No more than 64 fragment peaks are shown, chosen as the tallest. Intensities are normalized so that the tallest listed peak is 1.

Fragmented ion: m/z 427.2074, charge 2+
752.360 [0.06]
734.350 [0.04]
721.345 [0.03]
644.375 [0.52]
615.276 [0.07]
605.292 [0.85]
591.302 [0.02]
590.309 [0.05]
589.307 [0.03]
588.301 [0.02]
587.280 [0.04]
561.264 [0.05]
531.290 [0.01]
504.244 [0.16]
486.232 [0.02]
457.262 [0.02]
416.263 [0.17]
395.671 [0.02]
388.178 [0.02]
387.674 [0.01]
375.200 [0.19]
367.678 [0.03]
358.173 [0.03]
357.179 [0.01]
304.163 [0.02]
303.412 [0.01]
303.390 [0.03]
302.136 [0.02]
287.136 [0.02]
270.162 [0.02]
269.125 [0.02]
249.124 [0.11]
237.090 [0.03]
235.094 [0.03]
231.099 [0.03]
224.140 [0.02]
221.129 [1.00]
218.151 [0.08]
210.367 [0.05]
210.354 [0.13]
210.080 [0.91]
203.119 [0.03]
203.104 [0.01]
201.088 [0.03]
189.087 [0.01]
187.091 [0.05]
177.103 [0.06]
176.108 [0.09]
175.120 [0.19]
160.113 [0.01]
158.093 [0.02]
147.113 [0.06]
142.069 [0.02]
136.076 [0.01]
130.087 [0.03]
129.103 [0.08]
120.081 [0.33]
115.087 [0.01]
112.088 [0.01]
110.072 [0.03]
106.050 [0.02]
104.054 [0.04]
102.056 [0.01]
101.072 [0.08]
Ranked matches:
  TFTEAER, probability 99%
PTMs: none
Chemical formula: C36H56N10O14
Bond coverage: 6 of 6
Residues whose order the peaks leave open: none
Fragment matches: a2 = 221.129, y5 = 605.292, F immonium = 120.081, y3 = 375.200, y1 = 175.120, y4 = 504.244, b2 = 249.124, y6 = 752.360, y6-H2O = 734.350, y5-H2O = 587.280, y3-NH3 = 358.173, y6-H2O²⁺ = 367.678, EA internal = 201.088, TE internal = 231.099, y1-NH3 = 158.093, y4-H2O = 486.232, y2-NH3 = 287.136, TEA internal = 302.136, y2 = 304.163, R-NH3 immonium = 112.088, TE-CO internal = 203.104, E immonium = 102.056

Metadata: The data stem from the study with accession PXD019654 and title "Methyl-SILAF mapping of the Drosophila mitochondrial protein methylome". Species sampled: Drosophila melanogaster. The digestion used trypsin. The method of fragmentation was HCD.